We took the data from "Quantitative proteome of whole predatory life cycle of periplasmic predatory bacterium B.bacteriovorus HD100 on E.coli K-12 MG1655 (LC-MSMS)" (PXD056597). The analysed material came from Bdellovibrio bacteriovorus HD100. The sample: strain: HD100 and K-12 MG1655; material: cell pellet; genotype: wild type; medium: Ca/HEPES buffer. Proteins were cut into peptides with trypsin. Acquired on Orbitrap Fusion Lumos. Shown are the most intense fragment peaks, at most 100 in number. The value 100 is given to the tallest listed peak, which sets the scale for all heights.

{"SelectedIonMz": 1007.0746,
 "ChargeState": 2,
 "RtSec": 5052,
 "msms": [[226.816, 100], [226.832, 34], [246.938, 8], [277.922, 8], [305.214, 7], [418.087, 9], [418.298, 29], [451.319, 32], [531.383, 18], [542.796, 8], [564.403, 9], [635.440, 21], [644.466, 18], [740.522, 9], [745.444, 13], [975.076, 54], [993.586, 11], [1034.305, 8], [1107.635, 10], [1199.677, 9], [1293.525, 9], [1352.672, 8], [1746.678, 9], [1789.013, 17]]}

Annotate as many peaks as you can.
451.319 is y1; 564.403 is y2; 635.440 is y3; 418.298 is b1; 531.383 is b2; 644.466 is b3; 1199.677 is b8-64; 975.076 is precursor-64^2; 305.214 is tag ion

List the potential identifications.
(tmtpro)-ILLM(ox)DDEIDALK(tmtpro) (confidence 0.99)

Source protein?
Phosphate-specific transport system accessory protein PhoU (phoU, Q6MP49), residues 152 to 163.

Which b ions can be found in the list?
b1, b2 and b3.

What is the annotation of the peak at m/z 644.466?
m/z 644.466 represents b3, namely the first 3 residues (ILL), charge 1+.

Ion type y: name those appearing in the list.
y1, y2 and y3.